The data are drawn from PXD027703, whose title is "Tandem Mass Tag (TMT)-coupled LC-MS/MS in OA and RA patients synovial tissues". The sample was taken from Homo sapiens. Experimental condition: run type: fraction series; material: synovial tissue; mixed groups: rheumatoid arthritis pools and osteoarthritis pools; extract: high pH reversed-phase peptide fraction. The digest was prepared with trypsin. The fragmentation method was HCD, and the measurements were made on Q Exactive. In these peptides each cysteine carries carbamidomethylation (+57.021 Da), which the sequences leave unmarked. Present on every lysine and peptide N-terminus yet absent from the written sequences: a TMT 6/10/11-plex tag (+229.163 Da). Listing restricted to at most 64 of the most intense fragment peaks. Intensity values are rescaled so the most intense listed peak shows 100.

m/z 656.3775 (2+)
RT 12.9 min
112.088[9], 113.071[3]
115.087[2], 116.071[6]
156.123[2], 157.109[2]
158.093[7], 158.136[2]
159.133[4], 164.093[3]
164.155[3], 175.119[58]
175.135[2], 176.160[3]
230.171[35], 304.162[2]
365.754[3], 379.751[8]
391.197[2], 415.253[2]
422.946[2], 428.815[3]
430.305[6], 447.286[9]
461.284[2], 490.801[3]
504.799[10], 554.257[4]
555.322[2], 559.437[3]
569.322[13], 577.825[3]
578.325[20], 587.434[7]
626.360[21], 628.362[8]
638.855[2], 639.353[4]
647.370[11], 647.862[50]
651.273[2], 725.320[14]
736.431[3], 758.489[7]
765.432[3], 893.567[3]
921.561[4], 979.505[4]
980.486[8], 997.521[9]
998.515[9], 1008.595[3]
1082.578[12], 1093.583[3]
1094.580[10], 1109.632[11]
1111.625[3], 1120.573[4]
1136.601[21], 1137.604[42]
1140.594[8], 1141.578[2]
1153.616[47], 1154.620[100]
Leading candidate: KGNYSER (almost certain)
Mods: only the fixed ones | Molecular formula: C51[13C]8H96N14[15N]2O17 | Monoisotopic mass: 1310.7348 Da | Cleavages seen: 5 of 6 | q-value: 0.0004 | Order taken from the database: G2-N3
Ion assignments:
- immonium R-NH3, 112.09
- y1-H2O, 157.11
- y1-NH3, 158.09
- y1, 175.12
- whole tag, 230.17
- y2, 304.16
- y3, 391.20
- b4^2, 461.28
- b5^2, 504.80
- y4, 554.26
- a1, 559.44
- b6^2, 569.32
- b1, 587.43
- p-H2O^2, 647.37
- p-NH3^2, 647.86
- y5-NH3, 651.27
- y6, 725.32
- b3, 758.49
- a4, 893.57
- b4, 921.56
- b5, 1008.60